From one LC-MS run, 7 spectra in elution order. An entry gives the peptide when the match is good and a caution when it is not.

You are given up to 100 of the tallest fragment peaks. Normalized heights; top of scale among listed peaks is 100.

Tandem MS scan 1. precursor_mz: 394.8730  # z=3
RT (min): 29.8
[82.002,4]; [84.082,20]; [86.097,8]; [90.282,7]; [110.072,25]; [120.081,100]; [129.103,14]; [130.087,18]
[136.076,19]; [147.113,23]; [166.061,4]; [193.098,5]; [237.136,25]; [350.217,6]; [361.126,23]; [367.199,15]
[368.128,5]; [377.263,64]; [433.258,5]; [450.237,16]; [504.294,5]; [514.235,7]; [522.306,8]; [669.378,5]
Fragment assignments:
immonium F 120.081
immonium H 110.072
b2 237.136
y1 147.113
immonium K-NH3 84.082
immonium Y 136.076
y1-NH3 130.087
y4-CH4SO 450.237
y3 367.199
y1-H2O 129.103
immonium L/I 86.097
b5 522.306
y4 514.235
b3 350.217
b4-H2O 433.258
int(M[Oxidation]GY) 368.128
b6 669.378
b5-H2O 504.294
Top hit: VHLTAFM[Oxidation]GYK (confident)
Elemental formula: C55H83N13O14S; Bonds covered: 6 of 9; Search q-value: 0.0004; Protein: Large ribosomal subunit protein uL3 (rpl3, P34113)

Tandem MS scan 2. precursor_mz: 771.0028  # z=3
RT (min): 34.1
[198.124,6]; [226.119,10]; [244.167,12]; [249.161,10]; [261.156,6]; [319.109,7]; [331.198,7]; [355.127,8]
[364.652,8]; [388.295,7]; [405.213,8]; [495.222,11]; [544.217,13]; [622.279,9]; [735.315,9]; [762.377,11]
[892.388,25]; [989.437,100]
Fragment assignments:
y10 989.437
b8 892.388
int(PGGMSN) 544.217
y2 244.167
y10 2+ 495.222
a2 249.161
int(PQ) 226.119
b3 405.213
y3 331.198
int(PQ-CO) 198.124
Top hit: LYQEGGM[Oxidation]PQGGGMPGGMSNDSPK (unlikely); alternatively LYQEGGMPQGGGM[Oxidation]PGGMSNDSPK (unlikely)
The fragments leave the site open.

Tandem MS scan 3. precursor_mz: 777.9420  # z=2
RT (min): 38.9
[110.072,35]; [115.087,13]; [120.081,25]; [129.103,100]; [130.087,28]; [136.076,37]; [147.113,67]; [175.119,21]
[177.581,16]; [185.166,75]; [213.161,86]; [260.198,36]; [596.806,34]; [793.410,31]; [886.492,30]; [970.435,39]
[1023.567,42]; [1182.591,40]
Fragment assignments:
y1-H2O 129.103
b2 213.161
a2 185.166
y1 147.113
y9 1023.567
b11 1182.591
y2 260.198
immonium H 110.072
y8 886.492
y1-NH3 130.087
immonium F 120.081
Top hit: VLATFHQANAELLK (probable)
Elemental formula: C71H115N19O20; Bonds covered: 6 of 13; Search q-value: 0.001; Protein: Delta-1-pyrroline-5-carboxylate dehydrogenase, mitochondrial (DDB_G0283293, Q54RA2)

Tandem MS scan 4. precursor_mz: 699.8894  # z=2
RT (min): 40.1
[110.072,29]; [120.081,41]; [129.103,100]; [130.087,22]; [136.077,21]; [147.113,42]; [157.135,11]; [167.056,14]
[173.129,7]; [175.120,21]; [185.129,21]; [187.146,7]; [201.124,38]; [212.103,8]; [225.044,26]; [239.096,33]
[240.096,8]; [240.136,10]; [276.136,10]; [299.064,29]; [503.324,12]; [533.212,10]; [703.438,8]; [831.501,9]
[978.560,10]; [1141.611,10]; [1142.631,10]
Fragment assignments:
y1-H2O 129.103
y1 147.113
immonium F 120.081
y1-NH3 130.087
immonium Y 136.077
y5 503.324
y9 978.560
y10 1141.611
b2-H2O 240.136
y8 831.501
y7 703.438
Top hit: KEYFQSLGVSIK (confident)
Elemental formula: C65H103N15O19; Bonds covered: 6 of 11; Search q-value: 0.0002; Protein: PH domain-containing protein DDB_G0275795 (DDB_G0275795, Q1ZXL0)

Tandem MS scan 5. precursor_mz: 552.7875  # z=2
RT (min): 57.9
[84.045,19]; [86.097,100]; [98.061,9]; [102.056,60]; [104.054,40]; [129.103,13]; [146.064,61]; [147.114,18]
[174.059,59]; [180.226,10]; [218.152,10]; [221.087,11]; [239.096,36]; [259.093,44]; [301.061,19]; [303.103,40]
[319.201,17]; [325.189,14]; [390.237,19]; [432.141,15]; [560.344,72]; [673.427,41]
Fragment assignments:
immonium L/I 86.097
y6 560.344
a1 146.064
immonium E 102.056
b1 174.059
int(EE) 259.093
y7 673.427
b2 303.103
immonium M 104.054
y4 390.237
immonium E-H2O 84.045
y1 147.114
y3 319.201
b3 432.141
y1-H2O 129.103
y2 218.152
Top hit: [Acetyl]-MEELGLATAK (confident)
Elemental formula: C47H81N11O17S; Bonds covered: 8 of 9; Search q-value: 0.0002; Protein: 26S proteasome regulatory subunit 6B homolog (psmC4, P34123)

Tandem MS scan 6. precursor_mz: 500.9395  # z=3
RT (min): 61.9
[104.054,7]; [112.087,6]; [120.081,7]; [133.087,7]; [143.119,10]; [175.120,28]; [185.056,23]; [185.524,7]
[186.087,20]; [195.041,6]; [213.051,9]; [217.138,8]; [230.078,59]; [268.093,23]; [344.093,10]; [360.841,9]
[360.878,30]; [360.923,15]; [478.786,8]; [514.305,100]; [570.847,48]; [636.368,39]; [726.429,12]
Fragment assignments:
y9 2+ 514.305
b2 230.078
y10 2+ 570.847
y11 2+ 636.368
y1 175.120
int(AN) 186.087
y6-NH3 726.429
b3-NH3 344.093
b2-NH3 213.051
y8 2+ 478.786
immonium M 104.054
immonium R-NH3 112.087
Top hit: DNMLANVVEALRR (probable)
Elemental formula: C62H109N21O20S; Bonds covered: 5 of 12; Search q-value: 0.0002; Protein: Large ribosomal subunit protein uL16 (rpl10, Q54J69)

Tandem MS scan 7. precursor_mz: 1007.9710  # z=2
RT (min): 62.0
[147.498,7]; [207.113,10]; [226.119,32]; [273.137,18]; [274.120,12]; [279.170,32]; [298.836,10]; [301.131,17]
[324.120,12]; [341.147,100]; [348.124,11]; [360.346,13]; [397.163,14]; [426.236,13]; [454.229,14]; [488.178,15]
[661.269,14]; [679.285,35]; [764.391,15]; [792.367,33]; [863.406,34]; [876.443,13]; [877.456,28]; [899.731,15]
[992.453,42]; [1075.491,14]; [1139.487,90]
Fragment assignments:
int(PQD) 341.147
b9 1139.487
b8 992.453
b5 679.285
b7 863.406
b6 792.367
int(PQ) 226.119
y2 279.170
a2 273.137
b2 301.131
int(M[Oxidation]PQD) 488.178
b9-CH4SO 1075.491
b5-H2O 661.269
int(PQDI) 454.229
b3-H2O 397.163
y8 876.443
int(AEM[Oxidation]) 348.124
Top hit: HYNTYIAEM[Oxidation]PQDIGSFL (probable)
Elemental formula: C91H131N21O29S; Bonds covered: 7 of 16; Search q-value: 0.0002; Protein: RNA helicase (ifdA, P90529)

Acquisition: Derived from Dictyostelium discoideum. Peptides were produced with trypsin as the protease. Which instrument and fragmentation? Q Exactive and HCD.